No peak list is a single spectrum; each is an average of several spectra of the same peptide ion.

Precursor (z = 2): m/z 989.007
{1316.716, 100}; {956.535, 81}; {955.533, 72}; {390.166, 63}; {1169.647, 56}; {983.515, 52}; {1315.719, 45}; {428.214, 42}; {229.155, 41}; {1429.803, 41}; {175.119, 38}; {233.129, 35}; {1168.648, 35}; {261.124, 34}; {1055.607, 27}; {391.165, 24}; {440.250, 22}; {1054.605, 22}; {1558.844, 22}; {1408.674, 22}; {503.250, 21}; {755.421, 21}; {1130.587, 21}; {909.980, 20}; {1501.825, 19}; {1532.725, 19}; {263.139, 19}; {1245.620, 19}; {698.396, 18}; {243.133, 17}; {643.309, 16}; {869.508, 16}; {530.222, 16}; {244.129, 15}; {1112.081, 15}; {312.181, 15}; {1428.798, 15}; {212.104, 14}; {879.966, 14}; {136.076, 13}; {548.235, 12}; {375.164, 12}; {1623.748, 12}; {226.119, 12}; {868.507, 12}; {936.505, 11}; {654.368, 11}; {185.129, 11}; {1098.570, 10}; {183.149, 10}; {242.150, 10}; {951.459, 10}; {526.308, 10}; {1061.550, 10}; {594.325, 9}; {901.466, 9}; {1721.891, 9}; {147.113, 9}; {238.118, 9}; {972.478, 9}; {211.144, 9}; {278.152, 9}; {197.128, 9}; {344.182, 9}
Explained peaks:
| m/z | ion |
|---|---|
| 175.119 | y1 +R |
| 312.181 | y2 +H |
| 526.308 | y4 +TL |
| 654.368 | y5 +Q |
| 755.421 | y6 +T |
| 868.507 | y7 +L |
| 955.533 | y8 +S |
| 1054.605 | y9 +V |
| 1169.647 | y10 +N[Deamidated] |
| 1316.716 | y11 +F |
| 1429.803 | y12 +I |
| 1558.844 | y13 +E |
| 1721.891 | y14 +Y |
| 909.980 | y15++ +P |
| 548.235 | b5 |
| 901.466 | y15-NH3++ |
| 238.118 | b3-H2O |
| 530.222 | b5-H2O |
| 643.309 | b6-H2O |
| 390.166 | internal PYE |
| 503.250 | internal PYEI |
| 136.076 | immonium Y |
| 391.165 | internal PYE isotope |
| 956.535 | y8 isotope |
| 1055.607 | y9 isotope |
Likeliest peptide: GTPYEIFN[Deamidated]VSLTQTLHR
Chance of being right: 0.99
Chemical formula: C89H137N23O28
Share of listed intensity explained: 51%
Bond coverage: 14 of 16
From protein: Protein translocase subunit SecF (secF, P0AG93)
Protein positions: 231-247
Protein's organism: Escherichia coli
Order not shown by the fragments: G1-T2, T14-L15

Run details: Sample species: Escherichia coli. Peptides were fragmented with HCD.